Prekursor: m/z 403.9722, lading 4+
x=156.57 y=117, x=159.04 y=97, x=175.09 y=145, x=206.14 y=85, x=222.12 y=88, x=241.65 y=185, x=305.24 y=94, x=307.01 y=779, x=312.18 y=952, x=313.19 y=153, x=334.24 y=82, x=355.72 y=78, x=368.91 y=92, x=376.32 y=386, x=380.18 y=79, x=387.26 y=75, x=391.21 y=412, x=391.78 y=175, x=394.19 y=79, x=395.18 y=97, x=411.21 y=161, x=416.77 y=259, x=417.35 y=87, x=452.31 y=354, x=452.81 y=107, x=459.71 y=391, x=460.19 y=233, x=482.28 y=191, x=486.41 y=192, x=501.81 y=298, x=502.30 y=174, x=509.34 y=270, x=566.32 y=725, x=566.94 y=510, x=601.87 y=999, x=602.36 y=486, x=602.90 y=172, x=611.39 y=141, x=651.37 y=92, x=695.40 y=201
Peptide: [+304.2071]-FGWHAVEAVHR
Estimated confidence: confident
Close rivals: nothing close
Formula: C69[13C]7H110N20[15N]2O17 | Explained intensity: 68% | Cleavages seen: 9 of 10 | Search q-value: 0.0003 | Taxon: Streptomyces formicae | Precursor neutral mass: 1611.860 Da | Order not shown by the fragments: F1-G2
Assigned peaks:
  175.09 y1
  312.18 y2
  156.57 y2 2+
  411.21 y3
  206.14 y3 2+
  482.28 y4
  241.65 y4 2+
  611.39 y5
  355.72 y6 2+
  391.21 y7 2+
  459.71 y8 2+
  307.01 y8 3+
  509.34 b2
  695.40 b3
  416.77 b4 2+
  501.81 b6 2+
  566.32 b7 2+
  601.87 b8 2+
  651.37 b9 2+
  394.19 y3-NH3
  452.31 b1 or b5 2+
  159.04 immonium W

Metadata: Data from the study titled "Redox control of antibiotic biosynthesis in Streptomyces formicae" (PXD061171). The sample comes from Streptomyces formicae. Sample conditions: material: whole-cell biomass; medium: SFM agar; time: 5 days growth. The protein sample was treated with trypsin for digestion. Spectra from Orbitrap Eclipse, fragmentation method CID. Expect fragment mass errors of up to 0.5 m/z.